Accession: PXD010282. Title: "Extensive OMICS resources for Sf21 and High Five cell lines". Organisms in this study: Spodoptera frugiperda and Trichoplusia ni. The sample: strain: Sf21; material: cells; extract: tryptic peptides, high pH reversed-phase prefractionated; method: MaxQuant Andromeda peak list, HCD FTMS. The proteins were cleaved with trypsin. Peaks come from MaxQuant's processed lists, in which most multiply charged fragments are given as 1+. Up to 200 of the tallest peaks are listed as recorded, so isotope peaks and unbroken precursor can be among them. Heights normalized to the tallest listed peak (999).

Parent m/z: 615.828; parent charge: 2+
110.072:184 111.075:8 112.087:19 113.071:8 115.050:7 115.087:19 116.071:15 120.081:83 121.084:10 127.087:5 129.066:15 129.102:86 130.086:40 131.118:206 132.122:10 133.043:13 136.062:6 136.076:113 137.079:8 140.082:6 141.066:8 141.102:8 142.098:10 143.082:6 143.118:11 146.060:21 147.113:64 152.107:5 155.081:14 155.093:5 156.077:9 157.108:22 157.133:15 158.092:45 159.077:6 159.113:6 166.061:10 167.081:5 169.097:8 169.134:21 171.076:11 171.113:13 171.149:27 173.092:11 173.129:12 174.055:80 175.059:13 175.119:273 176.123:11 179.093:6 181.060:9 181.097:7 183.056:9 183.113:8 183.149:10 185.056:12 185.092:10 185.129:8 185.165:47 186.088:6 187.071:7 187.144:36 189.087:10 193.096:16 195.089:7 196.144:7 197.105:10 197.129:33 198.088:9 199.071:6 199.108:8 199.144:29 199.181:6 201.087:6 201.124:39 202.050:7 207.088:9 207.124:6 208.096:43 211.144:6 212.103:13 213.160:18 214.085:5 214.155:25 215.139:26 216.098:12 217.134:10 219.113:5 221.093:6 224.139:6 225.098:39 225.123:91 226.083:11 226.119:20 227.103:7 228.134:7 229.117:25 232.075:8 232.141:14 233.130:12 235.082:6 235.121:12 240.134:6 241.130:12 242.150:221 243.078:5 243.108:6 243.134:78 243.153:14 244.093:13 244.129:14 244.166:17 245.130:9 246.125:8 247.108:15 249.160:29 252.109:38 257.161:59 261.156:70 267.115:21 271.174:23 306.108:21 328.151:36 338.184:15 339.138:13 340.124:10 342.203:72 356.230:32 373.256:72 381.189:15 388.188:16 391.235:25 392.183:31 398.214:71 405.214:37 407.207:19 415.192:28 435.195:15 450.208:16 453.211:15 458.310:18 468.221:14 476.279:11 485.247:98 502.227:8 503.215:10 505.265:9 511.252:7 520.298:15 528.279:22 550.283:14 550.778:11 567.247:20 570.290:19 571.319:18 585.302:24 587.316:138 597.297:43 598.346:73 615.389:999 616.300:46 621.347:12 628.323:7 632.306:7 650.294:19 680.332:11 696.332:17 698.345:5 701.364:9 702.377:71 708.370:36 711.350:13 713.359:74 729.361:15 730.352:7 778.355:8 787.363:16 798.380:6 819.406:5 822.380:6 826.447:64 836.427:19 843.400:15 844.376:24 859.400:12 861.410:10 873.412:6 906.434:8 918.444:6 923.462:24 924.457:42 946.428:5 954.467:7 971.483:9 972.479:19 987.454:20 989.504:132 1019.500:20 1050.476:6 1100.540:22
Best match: LQYLDISHNK 0.99
Modifications: none
Calculated mass: 1229.6404 Da
Backbone bonds with an ion: 7 of 9
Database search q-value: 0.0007
Identified fragments: 242.150 -> b(2); 110.072 -> imm. H; 989.504 -> y(8); 136.076 -> imm. Y; 485.247 -> y(4); 225.123 -> b(2)-NH3; 129.102 -> y(1)-H2O; 713.359 -> y(6); 342.203 -> int LDI; 398.214 -> y(3); 261.156 -> y(2); 147.113 -> y(1); 826.447 -> y(7); 130.086 -> y(1)-NH3; 405.214 -> b(3); 392.183 -> int YLD; 214.155 -> a(2); 1100.540 -> y(9)-NH3; 972.479 -> y(8)-NH3; 696.332 -> y(6)-NH3; 388.188 -> b(3)-NH3; 381.189 -> y(3)-NH3; 338.184 -> int ISH; 453.211 -> int DISH; 468.221 -> y(4)-NH3; 244.129 -> y(2)-NH3; 550.283 -> y(9)-H2O++; 505.265 -> int YLDI; 111.075 -> imm. H M+1; 137.079 -> imm. Y M+1; 224.139 -> b(2)-H2O